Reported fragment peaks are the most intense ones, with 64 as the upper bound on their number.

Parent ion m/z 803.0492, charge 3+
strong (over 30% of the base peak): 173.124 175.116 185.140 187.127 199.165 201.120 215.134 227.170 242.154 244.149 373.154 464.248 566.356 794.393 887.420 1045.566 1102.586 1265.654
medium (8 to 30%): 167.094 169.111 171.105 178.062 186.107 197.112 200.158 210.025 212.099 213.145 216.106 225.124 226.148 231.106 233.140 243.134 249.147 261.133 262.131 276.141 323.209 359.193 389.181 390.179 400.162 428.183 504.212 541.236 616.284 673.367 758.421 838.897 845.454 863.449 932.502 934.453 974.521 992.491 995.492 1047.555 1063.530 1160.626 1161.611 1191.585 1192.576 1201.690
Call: QFNMIPPVC[Carbamidomethyl]EQAEYHLFQR
P(correct): 0.90
PTMs: carbamidomethylation on C9; Calculated monoisotopic mass: 2406.1249 Da; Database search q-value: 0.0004; Protein: Voltage-gated potassium channel subunit beta-1 (Kcnab1, P63143); Residues: 238-256; Observed mass: 2406.126 Da; Order not shown by the fragments: Q1-N3, M4-I5, P7-E10, Y14-Q18
Fragment assignments: 175.12 (y1), 373.15 (b3-17), 390.18 (b3), 616.28 (b5-18), 838.90 (y13^2), 863.45 (y6), 887.42 (y14^2), 992.49 (y7), 1063.53 (y8), 1191.59 (y9)

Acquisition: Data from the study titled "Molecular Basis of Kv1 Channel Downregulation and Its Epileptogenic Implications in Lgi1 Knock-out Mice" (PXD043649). The analysed material came from Mus musculus. Conditions of this sample: extract: anti-Kv1.2 immunoprecipitate (CHAPS-solubilised). Proteins were digested with trypsin. The mass spectrometer used for acquisition was Q Exactive.